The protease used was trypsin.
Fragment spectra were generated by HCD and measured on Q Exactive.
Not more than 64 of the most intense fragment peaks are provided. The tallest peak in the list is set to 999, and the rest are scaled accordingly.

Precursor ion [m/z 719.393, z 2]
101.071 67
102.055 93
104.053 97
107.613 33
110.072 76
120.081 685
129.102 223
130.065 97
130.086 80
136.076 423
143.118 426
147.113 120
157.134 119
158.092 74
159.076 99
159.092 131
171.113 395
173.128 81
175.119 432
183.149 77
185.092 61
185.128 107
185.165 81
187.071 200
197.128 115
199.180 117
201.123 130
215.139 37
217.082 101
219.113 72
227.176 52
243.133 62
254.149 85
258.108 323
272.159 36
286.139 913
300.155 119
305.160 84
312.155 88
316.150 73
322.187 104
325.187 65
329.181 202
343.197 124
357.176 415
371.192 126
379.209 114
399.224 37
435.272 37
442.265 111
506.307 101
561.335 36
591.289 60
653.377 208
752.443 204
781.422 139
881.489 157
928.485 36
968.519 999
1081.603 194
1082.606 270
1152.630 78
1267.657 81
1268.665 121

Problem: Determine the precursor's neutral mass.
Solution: 1436.771 Da, obtained as 2 × (m/z − 1.00728).

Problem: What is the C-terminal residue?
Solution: It is arginine (R).

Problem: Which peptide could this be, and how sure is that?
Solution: {"VADAITAVFDLFR": "99%"}

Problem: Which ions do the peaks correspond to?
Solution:
F immonium: 120.081
a2: 143.118
int. AI-CO: 157.134
y1-NH3: 158.092
int. AD-CO: 159.076
b2: 171.113
y1: 175.119
int. AI: 185.128
int. AD: 187.071
int. IT-H2O: 197.128
int. IT: 215.139
int. TAV-H2O: 254.149
int. ADA: 258.108
int. TAV: 272.159
b3: 286.139
int. DAI: 300.155
y2-NH3: 305.160
y2: 322.187
a4: 329.181
b4: 357.176
int. ADAI: 371.192
y3: 435.272
y8: 968.519
y9: 1081.603
y10: 1152.630
y11: 1267.657
y11 iso1: 1268.665

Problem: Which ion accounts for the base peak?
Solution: What appears at m/z 968.519 is y8, namely the last 8 residues (TAVFDLFR), charge 1+.

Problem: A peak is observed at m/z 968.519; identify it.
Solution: The m/z 968.519 peak is y8, meaning the last 8 residues (TAVFDLFR), charge 1+.

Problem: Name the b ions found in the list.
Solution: b2, b3 and b4.